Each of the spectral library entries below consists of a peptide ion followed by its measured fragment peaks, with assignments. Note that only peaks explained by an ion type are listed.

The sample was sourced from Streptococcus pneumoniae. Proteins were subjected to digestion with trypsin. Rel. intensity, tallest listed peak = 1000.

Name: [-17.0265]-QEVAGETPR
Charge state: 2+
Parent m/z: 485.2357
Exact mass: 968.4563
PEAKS
{559.284, 1000} = y5+
{630.321, 725} = y6+
{340.151, 308} = b3+
{373.220, 234} = y3+
{312.156, 168} = a3+
{502.263, 130} = y4+
{272.172, 102} = y2+
{468.212, 90} = b5+
{175.119, 89} = y1+
{411.190, 71} = b4+
{613.298, 69} = y6-NH3+
{255.145, 64} = y2-NH3+
//
How sure: 99%

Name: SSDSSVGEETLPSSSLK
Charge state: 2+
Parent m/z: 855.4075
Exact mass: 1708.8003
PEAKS
{1147.584, 1000} = y11+
{618.346, 953} = y6+
{961.520, 242} = y9+
{1246.653, 210} = y12+
{832.478, 189} = y8+
{1090.561, 153} = y10+
{731.430, 142} = y7+
{272.088, 130} = b3-H2O+
{290.098, 114} = b3+
{1333.684, 114} = y13+
{1129.572, 102} = y11-H2O+
{446.152, 95} = b5-H2O+
{545.220, 67} = b6-H2O+
{377.131, 65} = b4+
{600.335, 64} = y6-H2O+
{175.071, 59} = b2+
{359.120, 55} = b4-H2O+
{434.261, 48} = y4+
{203.066, 47} = SD internal
{464.163, 47} = b5+
{521.293, 43} = y5+
{1420.717, 40} = y14+
{943.510, 40} = y9-H2O+
{347.229, 39} = y3+
{472.240, 34} = PSSSL internal
{1072.552, 29} = y10-H2O+
{359.156, 29} = PSSS internal
{157.061, 28} = b2-H2O+
//
How sure: 99%

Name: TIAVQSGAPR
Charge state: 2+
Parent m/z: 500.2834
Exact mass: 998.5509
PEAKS
{785.427, 1000} = y8+
{187.144, 694} = a2+
{615.322, 339} = y6+
{215.139, 252} = b2+
{487.263, 240} = y5+
{286.177, 233} = b3+
{714.389, 229} = y7+
{400.232, 62} = y4+
{299.159, 60} = y6-H2O++
{385.245, 51} = b4+
{255.145, 48} = y2-NH3+
{272.173, 47} = y2+
//
How sure: 99%

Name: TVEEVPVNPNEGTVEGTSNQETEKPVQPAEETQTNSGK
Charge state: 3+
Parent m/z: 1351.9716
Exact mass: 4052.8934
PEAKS
{1748.820, 1000} = y33++
{459.209, 906} = b4+
{1161.538, 845} = y11+
{1485.718, 789} = y14+
{1593.739, 706} = y30++
{201.123, 377} = b2+
{173.128, 312} = a2+
{330.166, 311} = b3+
{259.093, 302} = EE internal
{311.172, 290} = PVN internal
{1423.669, 255} = y27++
{441.198, 255} = b4-H2O+
{1585.231, 240} = y30-NH3++
{358.161, 219} = VEE internal
{1650.758, 217} = y31++
{1295.100, 209} = y24++
{558.278, 185} = b5+
{540.267, 179} = b5-H2O+
{530.283, 176} = a5+
{1230.577, 166} = y23++
{506.258, 155} = y5+
{1739.823, 145} = y33-H2O++
{864.406, 145} = y8+
{1613.816, 144} = y15+
{1488.190, 143} = y28++
{1289.600, 136} = y12+
{735.363, 132} = y7+
{1272.579, 130} = y12-NH3+
{197.128, 124} = VP internal
{312.156, 120} = b3-H2O+
{651.309, 111} = PVNPNE internal
{1151.541, 107} = y21++
{1642.252, 106} = y31-NH3++
{1344.625, 96} = y25++
{1843.901, 91} = y17+
{169.133, 89} = VP-CO internal
//
How sure: 99%

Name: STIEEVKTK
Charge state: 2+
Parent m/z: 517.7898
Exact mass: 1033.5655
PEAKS
{733.410, 1000} = y6+
{846.493, 695} = y7+
{604.366, 325} = y5+
{161.092, 253} = a2+
{189.087, 229} = b2+
{423.750, 196} = y7++
{376.255, 187} = y3+
{475.325, 183} = y4+
{129.102, 174} = y1-H2O+
{715.399, 160} = y6-H2O+
{284.161, 152} = b3-H2O+
{187.144, 125} = TI-CO internal
{243.134, 119} = IE internal
{215.139, 111} = TI internal
{474.276, 104} = y8++
{508.786, 98} = p-H2O++
{147.113, 96} = y1+
{248.161, 70} = y2+
{947.543, 69} = y8+
{586.354, 65} = y5-H2O+
{230.149, 65} = y2-H2O+
{228.171, 56} = VK internal
{471.244, 50} = IEEV internal
{372.177, 50} = IEE internal
{358.162, 47} = EEV internal
{344.181, 35} = TIE internal
//
How sure: 99%

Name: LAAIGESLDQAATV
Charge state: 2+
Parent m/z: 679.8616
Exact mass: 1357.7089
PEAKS
{256.165, 1000} = b3+
{219.134, 795} = y2+
{185.128, 708} = b2+
{998.516, 341} = b10+
{157.133, 321} = a2+
{341.254, 315} = a4+
{555.312, 310} = b6+
{972.463, 299} = y10-H2O+
{369.250, 216} = b4+
{755.436, 206} = b8+
{201.123, 182} = y2-H2O+
//
How sure: 99%